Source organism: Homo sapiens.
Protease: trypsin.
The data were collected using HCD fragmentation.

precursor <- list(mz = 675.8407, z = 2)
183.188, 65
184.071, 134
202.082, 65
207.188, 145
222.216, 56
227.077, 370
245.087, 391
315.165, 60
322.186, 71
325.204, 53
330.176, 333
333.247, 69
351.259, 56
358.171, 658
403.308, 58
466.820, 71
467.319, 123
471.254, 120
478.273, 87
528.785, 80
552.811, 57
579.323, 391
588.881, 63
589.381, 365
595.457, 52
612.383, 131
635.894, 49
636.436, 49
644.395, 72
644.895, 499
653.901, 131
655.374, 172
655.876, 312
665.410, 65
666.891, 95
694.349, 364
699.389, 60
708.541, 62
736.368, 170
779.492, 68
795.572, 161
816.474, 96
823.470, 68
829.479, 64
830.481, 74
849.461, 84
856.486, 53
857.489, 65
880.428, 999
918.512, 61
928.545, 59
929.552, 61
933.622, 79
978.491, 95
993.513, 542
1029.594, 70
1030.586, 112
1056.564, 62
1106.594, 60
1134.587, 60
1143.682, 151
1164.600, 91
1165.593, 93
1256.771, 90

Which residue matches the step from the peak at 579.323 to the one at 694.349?
gap=115.026; residue=aspartate (D); residue mass=115.027

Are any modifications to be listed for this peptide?
Yes. Reportable: carbamylation on the N-terminus.

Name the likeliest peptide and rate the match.
(+43.01)-SNLLWDTGVFR
Estimated confidence: confident

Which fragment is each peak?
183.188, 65 unassigned
184.071, 134 unassigned
202.082, 65 unassigned
207.188, 145 unassigned
222.216, 56 unassigned
227.077, 370 b2-H2O+
245.087, 391 b2+
315.165, 60 unassigned
322.186, 71 y2+
325.204, 53 unassigned
330.176, 333 a3+
333.247, 69 unassigned
351.259, 56 unassigned
358.171, 658 b3+
403.308, 58 unassigned
466.820, 71 unassigned
467.319, 123 unassigned
471.254, 120 b4+
478.273, 87 y4+
528.785, 80 unassigned
552.811, 57 unassigned
579.323, 391 y5+
588.881, 63 unassigned
589.381, 365 unassigned
595.457, 52 unassigned
612.383, 131 unassigned
635.894, 49 unassigned
636.436, 49 unassigned
644.395, 72 unassigned
644.895, 499 unassigned
653.901, 131 unassigned
655.374, 172 unassigned
655.876, 312 unassigned
665.410, 65 unassigned
666.891, 95 unassigned
694.349, 364 y6+
699.389, 60 unassigned
708.541, 62 unassigned
736.368, 170 unassigned
779.492, 68 unassigned
795.572, 161 unassigned
816.474, 96 unassigned
823.470, 68 unassigned
829.479, 64 unassigned
830.481, 74 unassigned
849.461, 84 unassigned
856.486, 53 unassigned
857.489, 65 unassigned
880.428, 999 y7+
918.512, 61 unassigned
928.545, 59 unassigned
929.552, 61 unassigned
933.622, 79 unassigned
978.491, 95 unassigned
993.513, 542 y8+
1029.594, 70 unassigned
1030.586, 112 unassigned
1056.564, 62 unassigned
1106.594, 60 y9+
1134.587, 60 unassigned
1143.682, 151 unassigned
1164.600, 91 unassigned
1165.593, 93 unassigned
1256.771, 90 unassigned

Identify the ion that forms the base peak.
The peak at m/z 880.428 belongs to y7+, i.e. the last 7 residues (WDTGVFR), charge 1+.

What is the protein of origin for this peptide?
DNA dC->dU-editing enzyme APOBEC-3D (APOBEC3D, Q96AK3), residues 46 to 56; number of other genes with the same peptide: 1.

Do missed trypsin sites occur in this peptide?
None present.